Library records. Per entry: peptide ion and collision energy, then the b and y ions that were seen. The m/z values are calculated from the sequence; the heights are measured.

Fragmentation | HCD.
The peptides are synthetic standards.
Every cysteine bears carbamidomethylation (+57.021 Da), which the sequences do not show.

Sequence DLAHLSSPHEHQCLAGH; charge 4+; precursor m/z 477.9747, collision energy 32
156.077	100	y1
213.098	35	y2
229.118	24	b2
279.129	2	y5^2
284.135	30	y3
300.155	2	b3
343.158	5	y6^2
363.495	2	y9^3
395.845	11	y10^3
397.219	17	y4
411.687	5	y7^2
437.214	11	b4
451.550	6	b12^3
476.209	5	y8^2
479.741	4	b9^2
491.561	2	y13^3
504.893	4	b13^3
537.248	35	y14^3
544.262	4	b10^2
544.738	18	y9^2
550.298	7	b5
557.250	14	y5
560.927	18	y15^3
593.265	24	y10^2
612.791	9	b11^2
636.781	8	y11^2
637.330	7	b6
676.821	4	b12^2
680.297	21	y12^2
685.309	7	y6
724.362	4	b7
736.839	18	y13^2
756.836	3	b13^2
805.368	2	y14^2
822.368	7	y7
951.410	4	y8
958.474	2	b9
1087.517	4	b10

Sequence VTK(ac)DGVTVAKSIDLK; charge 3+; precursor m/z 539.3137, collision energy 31
147.113	27	y1
201.123	28	b2
260.197	100	y2
352.221	1	y6^2
371.229	2	b3
375.224	8	y3
387.740	5	y7^2
437.274	4	y8^2
486.256	5	b4
487.798	10	y9^2
488.308	5	y4
521.301	1	b10^2
537.332	1	y10^2
543.277	11	b5
564.817	2	b11^2
565.843	23	y11^2
575.340	24	y5
623.356	60	y12^2
642.346	6	b6
678.872	5	b13^2
703.435	20	y6
708.409	90	y13^2
743.393	6	b7
758.933	82	y14^2
774.472	37	y7
873.540	15	y8
974.588	36	y9
1041.594	1	b10
1073.656	2	y10
1130.678	12	y11
1245.705	19	y12

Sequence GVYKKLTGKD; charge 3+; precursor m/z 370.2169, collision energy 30
134.045	14	y1
157.097	22	b2
262.140	18	y2
319.161	27	y3
320.160	6	b3
395.245	28	y7^2
395.745	20	b7^2
420.209	46	y4
476.777	100	y8^2
533.293	26	y5
661.388	76	y6
789.483	17	y7

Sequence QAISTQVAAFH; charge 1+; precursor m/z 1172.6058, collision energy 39
156.077	100	y1
200.103	45	b2
303.145	38	y2
313.187	38	b3
374.182	12	y3
400.219	9	b4
445.219	14	y4
501.267	4	b5
544.288	3	y5
629.325	4	b6
728.394	3	b7

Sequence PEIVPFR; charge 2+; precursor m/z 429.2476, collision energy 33
175.119	45	y1
227.103	79	b2
322.187	4	y2
340.187	20	b3
419.240	61	y3
439.255	3	b4
518.309	46	y4
631.393	100	y5
760.435	92	y6

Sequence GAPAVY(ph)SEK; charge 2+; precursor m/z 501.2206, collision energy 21
129.066	1	b2
297.156	1	b4
396.224	1	b5
437.191	100	y7^2
606.217	2	y4
705.286	3	y5
776.323	2	y6
873.375	4	y7

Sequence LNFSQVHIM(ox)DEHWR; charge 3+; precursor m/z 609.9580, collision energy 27
175.119	3	y1
228.134	44	b2
361.198	3	y2
375.203	4	b3
462.235	2	b4
498.257	3	y3
501.727	2	y7^2
570.256	14	y8^2
619.790	13	y9^2
627.300	5	y4
683.820	10	y10^2
727.336	48	y11^2
742.327	3	y5
800.870	100	y12^2
857.891	41	y13^2
889.362	6	y6
1002.446	4	y7
1139.505	6	y8
1238.573	1	y9

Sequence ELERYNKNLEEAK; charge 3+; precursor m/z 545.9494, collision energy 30
147.113	25	y1
218.150	48	y2
243.134	10	b2
295.163	3	y5^2
347.193	18	y3
372.177	3	b3
467.243	4	b7^2
473.254	5	y8^2
476.235	56	y4
524.265	2	b8^2
528.278	6	b4
554.785	7	y9^2
580.807	2	b9^2
589.319	43	y5
632.836	34	y10^2
645.328	10	b10^2
697.357	100	y11^2
703.362	63	y6
745.368	5	b12^2
753.899	21	y12^2
945.500	5	y8
1047.522	3	b8
1108.563	2	y9

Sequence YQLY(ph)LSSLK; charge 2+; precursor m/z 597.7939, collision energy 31
147.113	8	y1
260.197	5	y2
292.129	48	b2
347.229	9	y3
405.213	4	b3
434.261	16	y4
452.233	4	y7^2
516.262	4	y8^2
547.345	14	y5
648.243	2	b4
761.327	1	b5
790.375	34	y6
903.459	100	y7
1031.517	2	y8